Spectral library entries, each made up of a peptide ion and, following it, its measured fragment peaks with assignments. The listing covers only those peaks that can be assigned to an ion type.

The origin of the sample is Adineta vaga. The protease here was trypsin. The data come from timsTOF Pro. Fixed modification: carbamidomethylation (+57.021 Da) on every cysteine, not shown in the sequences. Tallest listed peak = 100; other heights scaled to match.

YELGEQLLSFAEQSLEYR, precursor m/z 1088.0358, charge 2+
(338.181 4) <y2>
(467.223 2) <y3>
(592.257 6) <b5>
(667.343 8) <y5>
(692.324 2) <a6>
(720.328 6) <b6>
(795.396 7) <y6>
(805.409 2) <a7>
(816.385 1) <b7-NH3>
(833.406 9) <b7>
(924.440 5) <y7>
(929.459 2) <b8-NH3>
(946.488 6) <b8>
(995.478 8) <y8>
(1079.526 7) <precursor-NH3++>
(1142.541 3) <y9>
(1229.581 5) <y10>
(1251.637 2) <b11>
(1342.661 2) <y11>
(1882.940 6) <y16>
(2175.065 100) <precursor>
How sure: 99%